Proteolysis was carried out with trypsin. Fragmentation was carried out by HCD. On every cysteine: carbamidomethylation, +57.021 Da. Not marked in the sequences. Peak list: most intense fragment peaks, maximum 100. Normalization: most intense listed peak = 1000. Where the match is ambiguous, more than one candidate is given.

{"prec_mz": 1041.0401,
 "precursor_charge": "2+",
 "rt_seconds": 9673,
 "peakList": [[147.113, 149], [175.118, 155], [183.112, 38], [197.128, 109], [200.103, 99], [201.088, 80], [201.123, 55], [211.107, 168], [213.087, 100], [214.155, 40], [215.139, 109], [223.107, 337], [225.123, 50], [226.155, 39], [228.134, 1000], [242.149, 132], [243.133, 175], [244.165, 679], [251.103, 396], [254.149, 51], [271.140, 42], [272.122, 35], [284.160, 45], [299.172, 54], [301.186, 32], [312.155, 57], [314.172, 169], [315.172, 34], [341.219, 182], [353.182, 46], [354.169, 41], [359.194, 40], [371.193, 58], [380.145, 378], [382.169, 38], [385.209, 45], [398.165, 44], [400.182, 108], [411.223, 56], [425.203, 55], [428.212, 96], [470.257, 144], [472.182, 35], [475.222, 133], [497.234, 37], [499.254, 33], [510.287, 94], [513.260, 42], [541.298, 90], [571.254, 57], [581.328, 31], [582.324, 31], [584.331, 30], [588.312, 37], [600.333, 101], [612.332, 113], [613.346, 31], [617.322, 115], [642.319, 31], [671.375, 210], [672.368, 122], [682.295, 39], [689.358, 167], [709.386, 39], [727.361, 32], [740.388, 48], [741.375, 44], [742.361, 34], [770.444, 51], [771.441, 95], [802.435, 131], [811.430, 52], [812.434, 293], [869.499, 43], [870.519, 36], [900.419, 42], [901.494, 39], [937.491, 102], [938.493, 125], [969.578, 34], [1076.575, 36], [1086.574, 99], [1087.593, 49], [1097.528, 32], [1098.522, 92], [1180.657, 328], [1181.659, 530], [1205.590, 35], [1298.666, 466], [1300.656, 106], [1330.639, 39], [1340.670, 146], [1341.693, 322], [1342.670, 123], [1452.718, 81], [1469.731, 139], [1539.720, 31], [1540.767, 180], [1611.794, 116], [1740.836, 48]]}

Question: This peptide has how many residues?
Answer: It contains 19 residues.

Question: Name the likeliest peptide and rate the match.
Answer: VQIEAAQ[Deamidated]CPDVVVAQIDPK, probability 90%

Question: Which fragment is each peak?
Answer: y1 (147.113), b2-17 (211.107), y2-18 (226.155), b2 (228.134), y2 (244.165), internal EAA (272.122), internal VAQ (299.172), internal PDV (312.155), internal IEA (314.172), b3 (341.219), internal QIE-18 (353.182), y3 (359.194), internal QIE (371.193), internal IEAA (385.209), internal PDVV (411.223), internal AQID (428.212), b4 (470.257), internal CPDV (472.182), internal PDVVV (510.287), b5 (541.298), internal PDVVVA (581.328), y5-18 (582.324), y5 (600.333), b6 (612.332), y6 (671.375), b7 (741.375), y7 (770.444), y8 (869.499), y11 (1180.657), y12 (1340.670), y13-17 (1452.718), y13 (1469.731), y14 (1540.767), y15 (1611.794), y16 (1740.836)

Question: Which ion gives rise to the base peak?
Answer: m/z 228.134 is assigned as b2, that is, the first 2 residues (VQ), charge 1+.

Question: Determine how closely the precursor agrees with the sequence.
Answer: The mass error is +7.0 ppm, as the calculated m/z is 1041.0328.

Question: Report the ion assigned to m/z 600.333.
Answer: The peak at m/z 600.333 comes from y5, that is, the last 5 residues (QIDPK), charge 1+.

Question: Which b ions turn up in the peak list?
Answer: b2, b3, b4, b5, b6 and b7.